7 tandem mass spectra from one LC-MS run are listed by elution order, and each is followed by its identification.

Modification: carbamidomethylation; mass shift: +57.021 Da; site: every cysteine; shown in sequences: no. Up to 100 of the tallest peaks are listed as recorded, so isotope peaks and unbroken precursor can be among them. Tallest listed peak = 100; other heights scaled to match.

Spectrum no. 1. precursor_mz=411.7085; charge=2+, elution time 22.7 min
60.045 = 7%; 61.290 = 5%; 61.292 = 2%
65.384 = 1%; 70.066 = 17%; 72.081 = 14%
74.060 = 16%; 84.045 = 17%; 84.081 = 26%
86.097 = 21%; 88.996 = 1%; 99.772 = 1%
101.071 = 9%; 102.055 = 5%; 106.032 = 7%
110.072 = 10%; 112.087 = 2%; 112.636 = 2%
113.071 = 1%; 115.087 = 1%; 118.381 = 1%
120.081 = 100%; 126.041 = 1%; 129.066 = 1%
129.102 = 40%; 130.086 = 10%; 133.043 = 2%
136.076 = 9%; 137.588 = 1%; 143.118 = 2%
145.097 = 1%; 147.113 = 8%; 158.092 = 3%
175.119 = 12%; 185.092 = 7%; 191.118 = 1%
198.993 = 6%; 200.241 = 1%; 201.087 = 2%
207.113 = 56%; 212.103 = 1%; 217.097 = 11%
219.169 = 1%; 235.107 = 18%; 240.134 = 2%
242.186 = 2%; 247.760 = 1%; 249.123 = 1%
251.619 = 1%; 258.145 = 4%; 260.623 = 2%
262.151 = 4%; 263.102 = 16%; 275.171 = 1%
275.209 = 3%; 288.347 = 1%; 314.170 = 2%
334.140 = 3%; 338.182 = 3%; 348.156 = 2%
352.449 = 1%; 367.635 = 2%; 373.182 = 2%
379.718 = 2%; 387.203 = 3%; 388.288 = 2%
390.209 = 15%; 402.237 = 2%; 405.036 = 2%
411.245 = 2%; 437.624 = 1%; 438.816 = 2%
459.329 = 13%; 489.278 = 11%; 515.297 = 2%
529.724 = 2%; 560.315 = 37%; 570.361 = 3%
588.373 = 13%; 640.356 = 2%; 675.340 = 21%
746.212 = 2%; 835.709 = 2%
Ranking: {"FDAVQSR": "99%"}
Elemental formula: C35H55N11O12 | Mass error: -0.9 ppm | Intensity explained: 44% | Measured neutral mass: 821.402 Da
Identified fragments: 60.045 [imm S], 72.081 [imm V], 84.045 [imm Q-NH3], 101.071 [imm Q], 112.087 [imm R-NH3], 120.081 [imm F], 158.092 [y1-NH3], 175.119 [y1], 235.107 [a2], 262.151 [y2], 263.102 [b2], 334.140 [b3], 373.182 [y3-NH3], 390.209 [y3], 489.278 [y4], 560.315 [y5], 675.340 [y6]

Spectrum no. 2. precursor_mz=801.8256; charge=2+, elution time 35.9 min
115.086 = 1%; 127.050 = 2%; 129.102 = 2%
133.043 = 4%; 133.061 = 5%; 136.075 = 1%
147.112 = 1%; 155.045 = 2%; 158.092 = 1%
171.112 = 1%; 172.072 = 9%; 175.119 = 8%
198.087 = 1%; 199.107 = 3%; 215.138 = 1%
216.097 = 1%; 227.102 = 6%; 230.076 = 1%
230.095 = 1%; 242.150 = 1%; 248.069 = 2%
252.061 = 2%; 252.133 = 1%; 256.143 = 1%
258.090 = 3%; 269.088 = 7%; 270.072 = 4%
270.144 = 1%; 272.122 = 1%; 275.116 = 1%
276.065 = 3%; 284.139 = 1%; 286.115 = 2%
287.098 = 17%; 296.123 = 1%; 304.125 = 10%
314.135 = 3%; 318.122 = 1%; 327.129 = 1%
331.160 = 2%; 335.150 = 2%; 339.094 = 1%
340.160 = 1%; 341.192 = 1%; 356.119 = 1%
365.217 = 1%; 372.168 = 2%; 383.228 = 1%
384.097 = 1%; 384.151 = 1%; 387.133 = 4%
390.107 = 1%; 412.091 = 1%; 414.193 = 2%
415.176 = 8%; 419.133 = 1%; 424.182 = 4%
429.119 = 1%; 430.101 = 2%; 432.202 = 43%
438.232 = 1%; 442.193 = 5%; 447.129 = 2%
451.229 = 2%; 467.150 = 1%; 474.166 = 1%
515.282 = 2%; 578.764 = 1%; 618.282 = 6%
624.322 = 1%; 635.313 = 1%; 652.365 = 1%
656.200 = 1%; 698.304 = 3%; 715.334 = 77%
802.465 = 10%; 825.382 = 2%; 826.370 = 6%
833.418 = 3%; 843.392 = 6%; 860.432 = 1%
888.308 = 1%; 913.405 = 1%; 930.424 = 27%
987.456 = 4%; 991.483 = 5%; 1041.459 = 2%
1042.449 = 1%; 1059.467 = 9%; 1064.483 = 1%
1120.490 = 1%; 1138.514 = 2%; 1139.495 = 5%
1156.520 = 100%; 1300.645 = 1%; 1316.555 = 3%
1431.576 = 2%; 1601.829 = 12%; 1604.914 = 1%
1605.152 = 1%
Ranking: {"GNDCPESQPWPCR": "99%"}
Elemental formula: C65H95N21O23S2 | Mass error: +1.0 ppm | Intensity explained: 80% | Measured neutral mass: 1601.637 Da
Identified fragments: 133.043 [imm C(cam)], 155.045 [b2-NH3], 158.092 [y1-NH3], 172.072 [b2], 175.119 [y1], 198.087 [int(SQ-H2O)], 199.107 [int(PE-CO)], 216.097 [int(SQ)], 227.102 [int(PE)], 230.076 [int(ND)], 230.095 [int(CP-CO)], 248.069 [int(DC-CO)], 256.143 [int(PW-CO)], 258.090 [int(CP)], 269.088 [b3-H2O], 270.072 [b3-NH3], 276.065 [int(DC)], 284.139 [int(PW)], 287.098 [b3], 296.123 [int(PES-H2O)], 314.135 [int(PES)], 318.122 [y2-NH3], 335.150 [y2], 387.133 [int(CPE)], 390.107 [int(NDC)], 414.193 [y3-H2O], 415.176 [y3-NH3], 419.133 [a4], 429.119 [b4-H2O], 430.101 [b4-NH3], 432.202 [y3], 442.193 [int(PESQ)], 447.129 [b4], 474.166 [int(CPES)], 578.764 [y9++], 618.282 [y4], 656.200 [b6-NH3], 698.304 [y5-NH3], 715.334 [y5], 826.370 [y6-NH3], 843.392 [y6], 888.308 [b8], 913.405 [y7-NH3], 930.424 [y7], 1041.459 [y8-H2O], 1042.449 [y8-NH3], 1059.467 [y8], 1138.514 [y9-H2O], 1139.495 [y9-NH3], 1156.520 [y9], 1316.555 [y10], 1431.576 [y11]

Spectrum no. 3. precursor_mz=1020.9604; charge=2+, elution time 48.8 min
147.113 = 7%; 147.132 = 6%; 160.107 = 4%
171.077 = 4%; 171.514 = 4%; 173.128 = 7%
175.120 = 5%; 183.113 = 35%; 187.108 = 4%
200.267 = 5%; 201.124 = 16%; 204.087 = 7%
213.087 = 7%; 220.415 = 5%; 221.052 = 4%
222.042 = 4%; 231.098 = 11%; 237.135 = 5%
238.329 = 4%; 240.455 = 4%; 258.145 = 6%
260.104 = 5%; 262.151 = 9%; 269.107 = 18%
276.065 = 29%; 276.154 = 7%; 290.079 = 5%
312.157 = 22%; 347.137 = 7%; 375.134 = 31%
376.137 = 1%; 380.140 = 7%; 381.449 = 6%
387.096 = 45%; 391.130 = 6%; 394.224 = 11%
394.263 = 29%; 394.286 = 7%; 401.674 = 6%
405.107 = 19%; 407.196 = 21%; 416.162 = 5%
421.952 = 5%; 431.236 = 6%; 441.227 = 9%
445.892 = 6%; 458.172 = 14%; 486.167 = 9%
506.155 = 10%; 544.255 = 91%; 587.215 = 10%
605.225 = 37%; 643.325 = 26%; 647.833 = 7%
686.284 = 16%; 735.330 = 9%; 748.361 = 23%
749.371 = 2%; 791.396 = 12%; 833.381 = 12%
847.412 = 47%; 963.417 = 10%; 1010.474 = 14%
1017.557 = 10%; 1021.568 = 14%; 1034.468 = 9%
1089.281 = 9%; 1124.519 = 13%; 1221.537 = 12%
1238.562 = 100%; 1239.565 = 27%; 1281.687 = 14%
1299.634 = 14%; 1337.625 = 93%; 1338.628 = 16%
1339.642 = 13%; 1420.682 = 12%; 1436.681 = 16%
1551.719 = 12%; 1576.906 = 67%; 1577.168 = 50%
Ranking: {"VTECDVVNNYGFVHMEK": "99%"}
Elemental formula: C88H133N23O29S2 | Mass error: -0.9 ppm | Intensity explained: 65% | Measured neutral mass: 2039.906 Da
Identified fragments: 147.113 [y1], 173.128 [a2], 183.113 [b2-H2O], 201.124 [b2], 213.087 [int(TE-H2O)], 231.098 [int(TE)], 237.135 [int(VH)], 258.145 [y2-H2O], 269.107 [int(HM)], 276.065 [int(CD)], 276.154 [y2], 290.079 [int(EC)], 312.157 [b3-H2O], 375.134 [int(CDV)], 376.137 [int(CDV) isotope], 387.096 [int(ECD-H2O)], 391.130 [int(TEC)], 405.107 [int(ECD)], 407.196 [y3], 441.227 [int(GFVH)], 506.155 [int(TECD)], 544.255 [y4], 587.215 [b5-H2O], 605.225 [b5], 643.325 [y5], 686.284 [b6-H2O], 847.412 [y7], 1010.474 [y8], 1124.519 [y9], 1221.537 [y10-NH3], 1238.562 [y10], 1239.565 [y10 isotope], 1337.625 [y11], 1338.628 [y11 isotope], 1339.642 [y11 2nd isotope], 1436.681 [y12], 1551.719 [y13]

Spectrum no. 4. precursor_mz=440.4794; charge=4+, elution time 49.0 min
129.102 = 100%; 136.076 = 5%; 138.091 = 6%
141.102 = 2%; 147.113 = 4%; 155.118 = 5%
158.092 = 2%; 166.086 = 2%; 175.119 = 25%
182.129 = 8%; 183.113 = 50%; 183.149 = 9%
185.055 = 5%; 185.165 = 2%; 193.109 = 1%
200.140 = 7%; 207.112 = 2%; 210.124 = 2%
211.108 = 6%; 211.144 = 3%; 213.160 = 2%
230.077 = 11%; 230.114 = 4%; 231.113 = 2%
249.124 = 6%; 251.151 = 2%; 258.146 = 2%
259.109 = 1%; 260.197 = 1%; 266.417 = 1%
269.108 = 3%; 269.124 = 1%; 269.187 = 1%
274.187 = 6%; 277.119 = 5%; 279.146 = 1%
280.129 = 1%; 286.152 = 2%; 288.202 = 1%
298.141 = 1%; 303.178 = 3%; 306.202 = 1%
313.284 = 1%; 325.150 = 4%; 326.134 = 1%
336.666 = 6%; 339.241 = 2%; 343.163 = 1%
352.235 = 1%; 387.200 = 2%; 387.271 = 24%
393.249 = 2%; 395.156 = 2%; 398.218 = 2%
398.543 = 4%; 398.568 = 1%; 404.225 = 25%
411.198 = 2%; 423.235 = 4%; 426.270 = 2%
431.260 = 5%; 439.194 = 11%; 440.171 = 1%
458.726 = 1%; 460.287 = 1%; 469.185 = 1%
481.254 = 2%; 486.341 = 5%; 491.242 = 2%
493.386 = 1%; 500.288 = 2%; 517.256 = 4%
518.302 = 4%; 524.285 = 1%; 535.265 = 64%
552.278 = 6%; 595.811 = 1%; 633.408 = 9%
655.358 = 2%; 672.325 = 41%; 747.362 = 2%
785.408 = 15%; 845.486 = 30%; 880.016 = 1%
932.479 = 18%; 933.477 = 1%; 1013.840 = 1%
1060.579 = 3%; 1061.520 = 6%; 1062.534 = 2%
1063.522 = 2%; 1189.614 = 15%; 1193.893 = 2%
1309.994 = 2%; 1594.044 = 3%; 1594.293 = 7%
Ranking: {"QVDNIKEFLHMTQR": "99%"}
Elemental formula: C76H123N23O23S | Mass error: +0.1 ppm | Intensity explained: 39% | Measured neutral mass: 1757.888 Da
Identified fragments: 158.092 [y1-NH3], 175.119 [y1], 200.140 [a2], 210.124 [b2-H2O], 211.108 [b2-NH3], 286.152 [y2-NH3], 303.178 [y2], 325.150 [b3-H2O], 326.134 [b3-NH3], 336.666 [y5++], 343.163 [b3], 387.200 [y3-NH3], 398.218 [int(FLH)], 404.225 [y3], 517.256 [y4-H2O], 535.265 [y4], 552.278 [b5-H2O], 672.325 [y5], 785.408 [y6], 932.479 [y7], 933.477 [y7 isotope], 1061.520 [y8], 1189.614 [y9]

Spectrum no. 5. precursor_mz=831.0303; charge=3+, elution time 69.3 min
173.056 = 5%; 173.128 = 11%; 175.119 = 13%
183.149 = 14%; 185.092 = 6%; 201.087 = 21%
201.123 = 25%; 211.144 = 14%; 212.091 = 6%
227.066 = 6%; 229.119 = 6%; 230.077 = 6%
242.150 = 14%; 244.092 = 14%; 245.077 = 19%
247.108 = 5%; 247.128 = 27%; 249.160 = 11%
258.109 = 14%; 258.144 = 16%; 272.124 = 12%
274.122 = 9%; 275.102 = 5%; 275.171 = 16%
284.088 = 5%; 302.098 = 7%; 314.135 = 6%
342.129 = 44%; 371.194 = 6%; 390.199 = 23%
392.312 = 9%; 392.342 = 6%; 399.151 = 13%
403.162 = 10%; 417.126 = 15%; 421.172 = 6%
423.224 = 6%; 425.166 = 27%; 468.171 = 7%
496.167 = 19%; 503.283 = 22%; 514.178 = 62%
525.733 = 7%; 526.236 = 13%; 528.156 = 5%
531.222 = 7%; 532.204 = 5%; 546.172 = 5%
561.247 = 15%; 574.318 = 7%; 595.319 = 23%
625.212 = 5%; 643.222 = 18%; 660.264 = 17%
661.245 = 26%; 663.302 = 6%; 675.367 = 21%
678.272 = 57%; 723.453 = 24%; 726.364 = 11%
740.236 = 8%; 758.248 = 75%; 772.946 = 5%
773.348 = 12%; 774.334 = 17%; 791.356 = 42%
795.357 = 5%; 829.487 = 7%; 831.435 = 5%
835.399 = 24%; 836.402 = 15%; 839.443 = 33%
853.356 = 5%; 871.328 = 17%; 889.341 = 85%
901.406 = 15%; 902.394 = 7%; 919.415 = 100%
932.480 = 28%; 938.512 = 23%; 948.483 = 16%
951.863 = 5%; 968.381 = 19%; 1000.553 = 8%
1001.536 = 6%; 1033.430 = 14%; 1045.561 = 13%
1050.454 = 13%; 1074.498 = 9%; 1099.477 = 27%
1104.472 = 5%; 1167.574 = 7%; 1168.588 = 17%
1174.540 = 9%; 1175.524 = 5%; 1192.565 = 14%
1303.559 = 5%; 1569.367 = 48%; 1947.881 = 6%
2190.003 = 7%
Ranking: {"QYEQEIQMAAEAPLPDEGDEDL": "90%"}
Elemental formula: C105H159N25O43S | Mass error: -2.1 ppm | Intensity explained: 44% | Measured neutral mass: 2490.069 Da
Identified fragments: 229.119 [y2-H2O], 247.128 [y2], 272.124 [int(AAE)], 274.122 [b2-H2O], 275.102 [b2-NH3], 284.088 [int(DEG-H2O)], 302.098 [int(DEG)], 342.129 [int(PDE)], 371.194 [int(QEI)], 399.151 [int(PDEG)], 403.162 [b3-H2O], 417.126 [int(DEGD)], 421.172 [b3], 423.224 [int(PLPD)], 514.178 [int(PDEGD)], 531.222 [b4-H2O], 532.204 [b4-NH3], 643.222 [int(PDEGDE)], 660.264 [b5-H2O], 661.245 [b5-NH3], 678.272 [b5], 773.348 [b6-H2O], 774.334 [b6-NH3], 791.356 [b6], 871.328 [y8-H2O], 889.341 [y8], 901.406 [b7-H2O], 902.394 [b7-NH3], 919.415 [b7], 1033.430 [b8-NH3], 1050.454 [b8], 1099.477 [y10], 1104.472 [b9-NH3], 1303.559 [b11-H2O]
Further peaks fit a co-eluting peptide: SLASHVMLVNDMNELCTALDQK, charge 3, m/z 830.40; its peaks: 201.123 [b2], 275.171 [y2], 390.199 [y3], 503.283 [y4], 574.318 [y5], 595.319 [b6], 675.367 [y6], 726.364 [b7], 835.399 [y7], 839.443 [b8], 938.512 [b9], 948.483 [y8], 1167.574 [b11]

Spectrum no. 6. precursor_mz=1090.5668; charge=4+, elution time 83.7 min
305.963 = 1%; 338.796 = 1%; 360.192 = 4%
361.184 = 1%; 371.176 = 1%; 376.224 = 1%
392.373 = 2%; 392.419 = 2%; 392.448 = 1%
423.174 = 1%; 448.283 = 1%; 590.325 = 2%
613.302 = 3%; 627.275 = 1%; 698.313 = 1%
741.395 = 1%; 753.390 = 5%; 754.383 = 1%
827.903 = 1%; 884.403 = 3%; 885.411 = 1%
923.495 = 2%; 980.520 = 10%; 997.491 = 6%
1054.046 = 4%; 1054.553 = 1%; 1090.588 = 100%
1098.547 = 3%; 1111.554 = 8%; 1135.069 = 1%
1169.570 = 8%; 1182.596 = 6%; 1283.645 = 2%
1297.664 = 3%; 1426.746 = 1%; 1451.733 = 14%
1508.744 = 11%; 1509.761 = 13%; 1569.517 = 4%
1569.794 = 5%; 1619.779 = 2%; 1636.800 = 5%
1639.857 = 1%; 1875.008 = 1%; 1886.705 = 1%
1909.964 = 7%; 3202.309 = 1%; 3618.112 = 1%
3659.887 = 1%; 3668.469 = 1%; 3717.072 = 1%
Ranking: {"RCFYASVLTAKPCLLEPVYLVEIQGPATAMGGIYSTLNR": "99%"}
Elemental formula: C196H312N50O56S3 | Mass error: +2.6 ppm | Intensity explained: 42% | Measured neutral mass: 4358.238 Da
Identified fragments: 360.192 [int(PVY)], 371.176 [int(PCL)], 376.224 [int(VYL)], 590.325 [y5], 613.302 [int(PCLLE)], 627.275 [b4], 698.313 [b5], 753.390 [y6], 884.403 [b7], 885.411 [b7 isotope], 923.495 [y8], 980.520 [y9], 997.491 [b8], 1098.547 [b9], 1111.554 [y10], 1135.069 [b19++], 1169.570 [b10], 1182.596 [y11], 1283.645 [y12], 1297.664 [b11], 1451.733 [y14], 1508.744 [y15], 1619.779 [y16-NH3], 1636.800 [y16], 1909.964 [b16]

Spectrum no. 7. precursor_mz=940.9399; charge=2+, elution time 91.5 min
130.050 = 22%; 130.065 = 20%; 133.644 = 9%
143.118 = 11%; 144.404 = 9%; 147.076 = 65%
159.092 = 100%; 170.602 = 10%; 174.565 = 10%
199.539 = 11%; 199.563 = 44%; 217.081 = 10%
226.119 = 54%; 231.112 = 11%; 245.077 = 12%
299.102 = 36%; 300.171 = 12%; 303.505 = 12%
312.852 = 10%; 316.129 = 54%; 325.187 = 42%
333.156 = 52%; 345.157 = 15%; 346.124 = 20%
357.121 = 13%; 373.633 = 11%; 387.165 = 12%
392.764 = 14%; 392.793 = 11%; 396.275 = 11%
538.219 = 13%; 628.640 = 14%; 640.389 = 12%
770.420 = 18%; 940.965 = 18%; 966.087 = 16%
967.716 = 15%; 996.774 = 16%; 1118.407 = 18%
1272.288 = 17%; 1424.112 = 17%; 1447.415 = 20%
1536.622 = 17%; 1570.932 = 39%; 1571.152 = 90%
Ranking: {"TDEFQLDDFPQVLWQ": "90%"}
Elemental formula: C87H121N19O28 | Mass error: +1.3 ppm | Intensity explained: 36% | Measured neutral mass: 1879.865 Da
Identified fragments: 130.050 [y1-NH3], 147.076 [y1], 159.092 [imm W], 217.081 [b2], 316.129 [y2-NH3], 325.187 [int(PQV)], 333.156 [y2], 346.124 [b3], 770.420 [y6]

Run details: Organism: Schistosoma mansoni. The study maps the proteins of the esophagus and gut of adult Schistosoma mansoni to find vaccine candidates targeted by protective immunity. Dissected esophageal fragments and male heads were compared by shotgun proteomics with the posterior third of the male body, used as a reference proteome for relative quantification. Proteins were proteolysed with trypsin.